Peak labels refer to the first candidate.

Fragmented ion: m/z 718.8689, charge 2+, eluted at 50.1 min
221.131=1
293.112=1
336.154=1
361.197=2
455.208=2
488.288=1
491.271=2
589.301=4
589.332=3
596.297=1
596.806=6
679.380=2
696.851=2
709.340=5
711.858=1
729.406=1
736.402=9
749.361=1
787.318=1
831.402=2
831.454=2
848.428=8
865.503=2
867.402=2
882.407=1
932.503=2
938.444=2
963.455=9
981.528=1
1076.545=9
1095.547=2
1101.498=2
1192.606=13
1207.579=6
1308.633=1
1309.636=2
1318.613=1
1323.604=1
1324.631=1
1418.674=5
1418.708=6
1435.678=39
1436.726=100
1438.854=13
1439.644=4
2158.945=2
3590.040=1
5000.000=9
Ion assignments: y4 488.288 | y5 589.332 | y7 848.428 | y8 963.455 | y9 1076.545 | y10 1207.579 | y11 1308.633 | b3 361.197 | b5 589.301 | y7-NH3 831.402 | prec 1436.726
Top hit: KTMLDQMTALER
ID confidence: firm, 99%
PTMs: none; Calculated monoisotopic mass: 1435.7163 Da; Precursor mass error: +4.8 ppm

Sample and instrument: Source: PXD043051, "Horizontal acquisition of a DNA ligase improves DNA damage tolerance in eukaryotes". Species of origin: Adineta vaga. Experimental condition: material: whole animal soluble protein extract. Cleaved with trypsin. Instrument of acquisition: timsTOF Pro.